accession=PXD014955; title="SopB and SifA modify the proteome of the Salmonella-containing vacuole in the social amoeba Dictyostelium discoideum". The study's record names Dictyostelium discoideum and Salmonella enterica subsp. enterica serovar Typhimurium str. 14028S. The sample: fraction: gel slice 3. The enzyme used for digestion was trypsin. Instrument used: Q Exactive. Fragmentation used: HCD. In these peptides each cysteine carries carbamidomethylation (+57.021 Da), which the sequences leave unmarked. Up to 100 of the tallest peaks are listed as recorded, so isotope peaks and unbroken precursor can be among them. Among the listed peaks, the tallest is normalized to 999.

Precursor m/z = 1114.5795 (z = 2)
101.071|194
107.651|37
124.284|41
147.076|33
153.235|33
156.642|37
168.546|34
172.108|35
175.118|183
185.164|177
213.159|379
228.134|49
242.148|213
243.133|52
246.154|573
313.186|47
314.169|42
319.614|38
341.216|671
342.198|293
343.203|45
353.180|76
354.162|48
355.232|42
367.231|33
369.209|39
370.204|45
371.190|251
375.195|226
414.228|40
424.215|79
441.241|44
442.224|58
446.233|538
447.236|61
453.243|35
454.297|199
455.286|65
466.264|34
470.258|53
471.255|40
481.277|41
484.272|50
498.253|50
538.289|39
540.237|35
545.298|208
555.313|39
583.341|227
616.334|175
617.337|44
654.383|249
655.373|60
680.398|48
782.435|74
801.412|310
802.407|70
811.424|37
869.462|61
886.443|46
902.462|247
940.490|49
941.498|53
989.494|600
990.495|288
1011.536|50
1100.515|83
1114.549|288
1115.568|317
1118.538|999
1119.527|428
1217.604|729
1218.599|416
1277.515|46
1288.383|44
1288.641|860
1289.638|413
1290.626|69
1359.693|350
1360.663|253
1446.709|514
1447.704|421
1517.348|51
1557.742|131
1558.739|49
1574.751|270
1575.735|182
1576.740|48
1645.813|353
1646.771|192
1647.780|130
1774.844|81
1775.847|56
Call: LVQLQ[+0.9840]AQSAAVESTGQAVAEAR
Est. probability: 95%
Mods: deamidation on Q5; Molecular formula: C93H158N28O35; Precursor error: +0.0 ppm; Share of listed intensity explained: 74%; Bonds covered: 19 of 21; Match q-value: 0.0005; Organism: Dictyostelium discoideum; Neutral mass: 2227.144 Da; Stretches of unproven order: L1-V2, G15-Q16
Peak identities: [(101.071, "imm(Q)"), (175.118, "y1+"), (185.164, "a2+"), (213.159, "b2+"), (228.134, "internal VQ"), (242.148, "internal QL"), (243.133, "internal LQ[+0.9840]"), (246.154, "y2+"), (314.169, "internal LQ[+0.9840]A"), (341.216, "b3+"), (370.204, "internal QAVA"), (371.190, "internal QLQ[+0.9840]"), (375.195, "y3+"), (442.224, "internal QLQ[+0.9840]A"), (446.233, "y4+"), (447.236, "y4+ isotope"), (454.297, "b4+"), (470.258, "internal VQLQ[+0.9840]"), (545.298, "y5+"), (583.341, "b5+"), (616.334, "y6+"), (617.337, "y6+ isotope"), (654.383, "b6+"), (782.435, "b7+"), (801.412, "y8+"), (869.462, "b8+"), (902.462, "y9+"), (989.494, "y10+"), (990.495, "y10+ isotope"), (1011.536, "b10+"), (1100.515, "y11-H2O+"), (1118.538, "y11+"), (1217.604, "y12+"), (1218.599, "y12+ isotope"), (1288.641, "y13+"), (1289.638, "y13+ isotope"), (1446.709, "y15+"), (1447.704, "y15+ isotope"), (1557.742, "y16-NH3+"), (1558.739, "y16-NH3+ isotope"), (1574.751, "y16+"), (1645.813, "y17+"), (1774.844, "y18+"), (1775.847, "y18+ isotope")]